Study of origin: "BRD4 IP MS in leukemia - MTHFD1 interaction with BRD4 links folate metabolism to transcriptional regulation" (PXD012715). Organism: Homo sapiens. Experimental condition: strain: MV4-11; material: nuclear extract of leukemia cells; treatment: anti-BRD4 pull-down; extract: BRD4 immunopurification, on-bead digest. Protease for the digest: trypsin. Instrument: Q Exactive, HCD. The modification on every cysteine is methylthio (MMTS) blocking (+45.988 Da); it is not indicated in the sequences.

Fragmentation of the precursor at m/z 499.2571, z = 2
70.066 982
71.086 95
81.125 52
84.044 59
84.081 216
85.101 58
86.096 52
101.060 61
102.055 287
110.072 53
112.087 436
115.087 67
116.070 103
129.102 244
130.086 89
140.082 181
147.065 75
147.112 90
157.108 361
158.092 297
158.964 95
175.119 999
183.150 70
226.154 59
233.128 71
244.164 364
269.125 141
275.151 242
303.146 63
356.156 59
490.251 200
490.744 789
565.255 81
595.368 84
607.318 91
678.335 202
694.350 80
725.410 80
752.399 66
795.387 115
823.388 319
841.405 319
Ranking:
1. RYLSSSER - very strong, 99%
Formula: C41H68N14O15
Calculated mass: 996.4989 Da
Matched intensity: 55%
Bond coverage: 6 of 7
Precursor neutral mass: 996.500 Da
Ions assigned:
- 84.044: immonium E-H2O
- 86.096: immonium L/I
- 102.055: immonium E
- 112.087: immonium R-NH3
- 157.108: y1-H2O
- 158.092: y1-NH3
- 175.119: y1
- 303.146: b2-NH3
- 490.251: prec-H2O++
- 490.744: prec-NH3++
- 565.255: y5
- 607.318: b5
- 678.335: y6
- 694.350: b6
- 823.388: b7
- 841.405: y7